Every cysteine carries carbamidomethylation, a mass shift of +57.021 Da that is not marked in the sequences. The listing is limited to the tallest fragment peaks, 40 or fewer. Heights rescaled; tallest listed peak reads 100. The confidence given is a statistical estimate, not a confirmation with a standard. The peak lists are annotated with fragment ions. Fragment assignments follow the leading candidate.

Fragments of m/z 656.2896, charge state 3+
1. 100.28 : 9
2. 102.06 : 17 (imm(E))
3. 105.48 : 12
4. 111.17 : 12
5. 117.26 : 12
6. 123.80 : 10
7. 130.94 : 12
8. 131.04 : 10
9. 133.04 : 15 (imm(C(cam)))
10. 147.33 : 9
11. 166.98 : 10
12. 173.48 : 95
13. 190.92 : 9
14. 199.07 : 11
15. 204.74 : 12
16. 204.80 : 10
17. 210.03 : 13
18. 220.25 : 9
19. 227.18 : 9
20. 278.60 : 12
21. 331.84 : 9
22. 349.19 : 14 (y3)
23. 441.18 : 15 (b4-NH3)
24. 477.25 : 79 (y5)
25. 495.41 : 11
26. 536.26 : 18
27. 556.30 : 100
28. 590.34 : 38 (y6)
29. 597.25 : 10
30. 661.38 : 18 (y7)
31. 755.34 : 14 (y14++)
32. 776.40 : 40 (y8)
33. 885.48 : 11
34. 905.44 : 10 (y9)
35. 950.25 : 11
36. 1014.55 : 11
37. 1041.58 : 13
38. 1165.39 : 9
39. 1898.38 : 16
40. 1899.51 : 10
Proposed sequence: QPMTLDSCEEDAIGAAMK
Assignment confidence: very likely, 90%
Modified residues: only the fixed ones; Elemental formula: C79H131N21O31S3; Calculated monoisotopic mass: 1965.8482 Da; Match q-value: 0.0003; Neutral mass: 1965.847 Da; Order taken from the database: Q1-T4, L5-E9, G14-A15, A16-K18

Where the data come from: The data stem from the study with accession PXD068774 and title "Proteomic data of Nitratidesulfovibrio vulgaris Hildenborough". Taxonomy: Nitratidesulfovibrio vulgaris str. Hildenborough. Experimental condition: strain: Hildenborough DSM 644; material: whole cell pellet; treatment: no sulfamethoxazole; dose: 0 µM; medium: hydrogen, acetate, sulfate; time: day 31, late stationary phase; extract: tryptic digest of crude extract. Enzymatic digestion was performed using trypsin. Setup: Orbitrap Fusion, HCD.